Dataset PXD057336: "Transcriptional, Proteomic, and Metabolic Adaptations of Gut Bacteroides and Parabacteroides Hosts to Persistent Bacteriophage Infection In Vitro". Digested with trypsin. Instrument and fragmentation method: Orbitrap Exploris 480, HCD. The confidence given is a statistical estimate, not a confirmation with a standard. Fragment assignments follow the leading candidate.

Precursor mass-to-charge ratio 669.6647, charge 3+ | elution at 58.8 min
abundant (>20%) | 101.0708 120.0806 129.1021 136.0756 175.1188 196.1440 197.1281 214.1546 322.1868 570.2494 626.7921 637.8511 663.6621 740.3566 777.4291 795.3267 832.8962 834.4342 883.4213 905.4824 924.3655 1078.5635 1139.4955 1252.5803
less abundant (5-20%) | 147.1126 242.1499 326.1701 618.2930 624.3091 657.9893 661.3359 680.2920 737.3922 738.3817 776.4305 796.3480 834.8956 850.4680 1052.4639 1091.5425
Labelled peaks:
y1+	175.1188
y2+	322.1868
y6+	795.3267
y7+	924.3655
y8+	1052.4639
y9+	1139.4955
y9++	570.2494
y10+	1252.5803
y10++	626.7921
y12++	740.3566
y14++	832.8962
y15++	883.4213
b2+	242.1499
b3-NH3+	326.1701
b6-H2O+	624.3091
b7-H2O+	737.3922
b7-NH3+	738.3817
b15-NH3++	834.8956
a1+	101.0708
a2+	214.1546
prec-H2O+++	663.6621
immonium F	120.0806
Candidate: QLTGQNLLSKEDENDFR
Conf.: 99%
Monoisotopic mass: 2005.9705 Da; Precursor mass error: +0.9 ppm; Share of listed intensity explained: 63%; Cleavages seen: 10 of 16; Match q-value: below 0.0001; Order not shown by the fragments: Q1-L2, G4-Q5, N6-L7, D12-D15